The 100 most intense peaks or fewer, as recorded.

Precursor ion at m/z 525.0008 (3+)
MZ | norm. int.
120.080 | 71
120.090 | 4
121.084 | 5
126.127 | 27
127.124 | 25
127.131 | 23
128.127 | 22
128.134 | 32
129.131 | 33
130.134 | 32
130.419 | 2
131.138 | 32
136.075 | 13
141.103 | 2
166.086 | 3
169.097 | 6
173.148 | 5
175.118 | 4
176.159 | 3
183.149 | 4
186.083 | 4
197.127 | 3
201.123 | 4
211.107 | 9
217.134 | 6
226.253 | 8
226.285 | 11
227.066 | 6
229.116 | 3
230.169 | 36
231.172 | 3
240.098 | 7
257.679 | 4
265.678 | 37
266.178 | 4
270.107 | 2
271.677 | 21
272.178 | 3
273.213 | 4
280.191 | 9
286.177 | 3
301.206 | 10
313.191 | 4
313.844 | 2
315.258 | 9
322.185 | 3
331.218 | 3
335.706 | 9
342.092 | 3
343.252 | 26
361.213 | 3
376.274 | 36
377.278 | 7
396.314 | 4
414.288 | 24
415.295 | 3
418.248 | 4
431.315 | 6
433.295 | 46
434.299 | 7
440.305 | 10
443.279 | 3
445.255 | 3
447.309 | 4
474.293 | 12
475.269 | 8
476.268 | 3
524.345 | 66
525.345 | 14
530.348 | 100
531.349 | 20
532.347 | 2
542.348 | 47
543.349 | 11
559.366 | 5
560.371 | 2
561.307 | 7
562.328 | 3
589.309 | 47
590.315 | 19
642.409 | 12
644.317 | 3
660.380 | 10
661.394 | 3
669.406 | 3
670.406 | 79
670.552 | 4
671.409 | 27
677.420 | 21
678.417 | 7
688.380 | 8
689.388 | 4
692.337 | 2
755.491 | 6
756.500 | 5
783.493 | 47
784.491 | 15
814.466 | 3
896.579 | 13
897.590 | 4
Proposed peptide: [TMT6plex]-ALQQLLFPGK[TMT6plex]
Confidence: 0.99
Chemical formula: C69[13C]8H127N15[15N]2O17 | Calculated mass: 1571.9805 Da | Precursor error: +0.0 ppm | Share of listed intensity explained: 66% | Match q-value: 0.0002 | Source protein: Sodium-coupled neutral amino acid transporter 5 (SLC38A5, Q8WUX1) | Protein positions: 360-369 | Residues whose order the peaks leave open: none
What each peak is: 376.27 y1 | 433.30 y2 | 530.35 y3 | 265.68 y3^2+ | 677.42 y4 | 301.21 b1 | 414.29 b2 | 542.35 b3 | 670.41 b4 | 783.49 b5 | 896.58 b6 | 273.21 a1 | 642.41 a4 | 755.49 a5 | 120.08 immonium F | 230.17 tag ion | 126.13 reporter ion | 127.12 reporter ion | 127.13 reporter ion | 128.13 reporter ion | 128.13 reporter ion | 129.13 reporter ion | 130.13 reporter ion | 131.14 reporter ion | 121.08 immonium F iso1 | 231.17 tag ion iso1 | 266.18 y3^2+ iso1 | 377.28 y1 iso1 | 415.30 b2 iso1 | 434.30 y2 iso1 | 531.35 y3 iso1 | 532.35 y3 iso2 | 543.35 b3 iso1 | 671.41 b4 iso1 | 756.50 a5 iso1 | 784.49 b5 iso1 | 897.59 b6 iso1

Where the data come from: The sample was taken from Homo sapiens. Enzyme: trypsin. Instrument: Orbitrap Fusion (fragmentation by HCD).